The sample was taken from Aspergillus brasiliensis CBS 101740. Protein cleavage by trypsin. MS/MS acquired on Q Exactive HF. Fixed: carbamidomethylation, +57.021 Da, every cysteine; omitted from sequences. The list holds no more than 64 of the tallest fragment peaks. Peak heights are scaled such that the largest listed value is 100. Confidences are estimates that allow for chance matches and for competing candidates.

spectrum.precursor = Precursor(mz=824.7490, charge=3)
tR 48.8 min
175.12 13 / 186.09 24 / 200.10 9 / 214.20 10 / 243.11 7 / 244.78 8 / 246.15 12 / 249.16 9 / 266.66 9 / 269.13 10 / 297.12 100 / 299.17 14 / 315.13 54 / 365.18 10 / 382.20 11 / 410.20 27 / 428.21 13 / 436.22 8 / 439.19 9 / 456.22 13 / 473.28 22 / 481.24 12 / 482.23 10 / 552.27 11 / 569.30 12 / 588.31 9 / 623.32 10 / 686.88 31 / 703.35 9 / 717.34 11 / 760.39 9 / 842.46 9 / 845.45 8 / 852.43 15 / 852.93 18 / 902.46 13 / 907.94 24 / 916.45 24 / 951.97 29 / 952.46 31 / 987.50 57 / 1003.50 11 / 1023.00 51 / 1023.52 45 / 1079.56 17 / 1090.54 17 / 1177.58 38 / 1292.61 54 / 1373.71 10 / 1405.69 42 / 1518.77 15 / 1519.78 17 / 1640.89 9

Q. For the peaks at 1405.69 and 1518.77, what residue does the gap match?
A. Here the gap is 113.08, a match for leucine or isoleucine (L/I) with its residue mass of 113.08.

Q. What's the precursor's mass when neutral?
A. The value is 2471.225 Da, the product of (m/z − 1.00728) and 3.

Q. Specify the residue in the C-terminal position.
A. R, arginine.

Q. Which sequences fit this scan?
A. EGQLAAAQNALLDSSTGKEDQVAR [0.99]

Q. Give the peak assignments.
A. 175.12 -> y1 | 186.09 -> GQ internal | 200.10 -> AQ internal | 243.11 -> QN internal | 246.15 -> y2 | 297.12 -> b3-H2O | 299.17 -> GQL internal | 315.13 -> b3 | 410.20 -> b4-H2O | 428.21 -> b4 | 473.28 -> y4 | 481.24 -> b5-H2O | 482.23 -> b5-NH3 | 552.27 -> b6-H2O | 588.31 -> y5 | 623.32 -> b7-H2O | 703.35 -> y13 2+ | 717.34 -> y6 | 845.45 -> y7 | 852.43 -> y16 2+ | 852.93 -> y16 2+ 13C | 902.46 -> y8 | 907.94 -> y17-NH3 2+ | 916.45 -> y17 2+ | 951.97 -> y18 2+ | 987.50 -> y19 2+ | 1003.50 -> y9 | 1023.00 -> y20 2+ | 1079.56 -> y21 2+ | 1090.54 -> y10 | 1177.58 -> y11 | 1292.61 -> y12 | 1405.69 -> y13 | 1518.77 -> y14 | 1519.78 -> y14 13C

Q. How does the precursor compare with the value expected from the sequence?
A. The mass error is 0.0 ppm, as the calculated m/z is 824.7490.

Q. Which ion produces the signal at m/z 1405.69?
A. m/z 1405.69 is identified as y13, representing the last 13 residues (LDSSTGKEDQVAR), charge 1+.